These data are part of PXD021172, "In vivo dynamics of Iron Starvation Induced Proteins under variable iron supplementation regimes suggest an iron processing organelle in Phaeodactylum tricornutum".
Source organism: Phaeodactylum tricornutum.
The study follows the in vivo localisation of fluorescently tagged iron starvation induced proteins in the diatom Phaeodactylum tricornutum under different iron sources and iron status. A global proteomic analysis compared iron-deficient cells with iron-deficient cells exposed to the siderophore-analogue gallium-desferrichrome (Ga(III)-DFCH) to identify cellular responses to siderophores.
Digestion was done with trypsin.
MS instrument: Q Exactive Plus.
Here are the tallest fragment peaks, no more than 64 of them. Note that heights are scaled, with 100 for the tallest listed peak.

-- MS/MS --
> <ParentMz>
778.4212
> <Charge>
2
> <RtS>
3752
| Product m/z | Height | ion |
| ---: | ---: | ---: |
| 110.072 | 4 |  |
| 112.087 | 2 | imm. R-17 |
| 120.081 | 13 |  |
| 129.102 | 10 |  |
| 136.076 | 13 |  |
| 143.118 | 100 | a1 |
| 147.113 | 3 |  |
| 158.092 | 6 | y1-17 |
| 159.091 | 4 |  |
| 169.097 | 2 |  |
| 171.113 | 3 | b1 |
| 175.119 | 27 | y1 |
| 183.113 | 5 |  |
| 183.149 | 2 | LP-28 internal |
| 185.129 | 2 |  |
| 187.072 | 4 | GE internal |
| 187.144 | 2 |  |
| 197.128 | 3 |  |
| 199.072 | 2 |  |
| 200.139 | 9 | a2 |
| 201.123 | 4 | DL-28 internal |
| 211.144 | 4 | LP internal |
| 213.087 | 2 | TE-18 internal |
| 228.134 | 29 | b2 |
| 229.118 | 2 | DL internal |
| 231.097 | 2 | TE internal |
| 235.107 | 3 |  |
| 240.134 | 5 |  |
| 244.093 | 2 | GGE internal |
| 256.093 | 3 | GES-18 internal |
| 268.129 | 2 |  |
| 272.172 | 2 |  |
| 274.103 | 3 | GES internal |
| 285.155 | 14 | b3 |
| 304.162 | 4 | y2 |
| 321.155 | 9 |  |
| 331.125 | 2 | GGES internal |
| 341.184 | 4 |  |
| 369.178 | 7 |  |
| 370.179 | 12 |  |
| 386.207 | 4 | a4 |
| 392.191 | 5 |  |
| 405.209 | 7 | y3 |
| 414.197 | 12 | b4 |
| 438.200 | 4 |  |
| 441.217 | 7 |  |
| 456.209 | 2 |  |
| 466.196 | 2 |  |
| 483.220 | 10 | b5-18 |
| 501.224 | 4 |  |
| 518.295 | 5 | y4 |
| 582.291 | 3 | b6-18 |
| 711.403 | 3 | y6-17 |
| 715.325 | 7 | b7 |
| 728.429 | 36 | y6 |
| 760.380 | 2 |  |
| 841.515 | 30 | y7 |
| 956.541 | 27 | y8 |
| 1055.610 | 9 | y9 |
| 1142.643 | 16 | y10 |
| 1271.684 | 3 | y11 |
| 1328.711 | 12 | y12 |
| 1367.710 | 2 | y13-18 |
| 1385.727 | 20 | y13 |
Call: [Carbamidomethyl]-LGGESVDLPLLTER
Match confidence: 90%
PTMs: carbamidomethylation on the N-terminus | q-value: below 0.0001 | From protein: ATP synthase gamma chain, chloroplastic (ATPC, Q41075) | Protein's organism: Phaeodactylum tricornutum | Neutral mass: 1554.828 Da